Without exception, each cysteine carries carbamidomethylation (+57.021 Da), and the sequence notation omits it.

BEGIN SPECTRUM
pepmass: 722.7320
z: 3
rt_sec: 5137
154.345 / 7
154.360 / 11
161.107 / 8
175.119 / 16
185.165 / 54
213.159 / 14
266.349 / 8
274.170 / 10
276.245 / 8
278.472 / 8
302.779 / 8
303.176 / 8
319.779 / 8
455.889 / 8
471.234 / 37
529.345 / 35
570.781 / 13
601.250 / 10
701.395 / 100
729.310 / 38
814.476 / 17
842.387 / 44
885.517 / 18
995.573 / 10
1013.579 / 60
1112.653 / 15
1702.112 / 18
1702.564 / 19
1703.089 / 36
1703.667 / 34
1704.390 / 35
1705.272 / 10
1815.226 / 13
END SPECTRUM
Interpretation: VIPSASEEQLVQALGDLLQR (fairly high)
Precursor error: +2.3 ppm; Bonds covered: 8 of 19; Protein: Probable 6-phosphogluconolactonase (Pgls, Q9VZ64); Organism: Drosophila melanogaster; Residues the ladder does not order: V1-I2, P3-V11, G15-D16
Labelled peaks: 175.119 y1+, 303.176 y2+, 529.345 y4+, 701.395 y6+, 814.476 y7+, 885.517 y8+, 1013.579 y9+, 213.159 b2+, 995.573 y9-H2O+, 185.165 a2+, 601.250 internal PSASEE

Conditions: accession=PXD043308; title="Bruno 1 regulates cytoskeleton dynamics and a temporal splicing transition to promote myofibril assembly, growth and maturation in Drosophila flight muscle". The biological material was derived from Drosophila melanogaster. The sample: material: flight muscle. The digest was prepared with trypsin. Tandem mass spectra were obtained on Q Exactive HF by means of HCD fragmentation.